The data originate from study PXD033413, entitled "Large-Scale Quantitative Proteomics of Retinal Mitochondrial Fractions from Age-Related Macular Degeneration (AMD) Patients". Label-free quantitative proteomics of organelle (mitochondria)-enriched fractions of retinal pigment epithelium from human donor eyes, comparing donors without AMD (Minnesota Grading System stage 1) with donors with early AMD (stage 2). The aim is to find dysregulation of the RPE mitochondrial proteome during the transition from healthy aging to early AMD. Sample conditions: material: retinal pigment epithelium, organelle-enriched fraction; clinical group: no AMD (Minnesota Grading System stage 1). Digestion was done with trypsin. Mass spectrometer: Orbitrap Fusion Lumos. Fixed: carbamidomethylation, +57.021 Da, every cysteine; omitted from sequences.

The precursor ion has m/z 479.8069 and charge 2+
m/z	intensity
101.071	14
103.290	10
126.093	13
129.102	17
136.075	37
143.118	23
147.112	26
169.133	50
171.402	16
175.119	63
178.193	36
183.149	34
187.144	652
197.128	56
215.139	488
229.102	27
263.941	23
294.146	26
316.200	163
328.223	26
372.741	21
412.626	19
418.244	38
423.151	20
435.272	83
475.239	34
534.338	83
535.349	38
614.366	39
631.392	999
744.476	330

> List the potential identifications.
TLLPVFLR, 0.99

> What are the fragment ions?
ion	m/z
y5+	631.392
a2+	187.144
b2+	215.139
y6+	744.476
y5++	316.200
y4+	534.338
y3+	435.272
y1+	175.119
b2-H2O+	197.128
y5-NH3+	614.366
y3-NH3+	418.244
b3+	328.223
y6++	372.741

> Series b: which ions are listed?
b2 and b3.

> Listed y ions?
y1, y3, y4, y5 and y6.

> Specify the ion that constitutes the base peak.
Ion y5+ is the peak at m/z 631.392: the last 5 residues (PVFLR), charge 1+.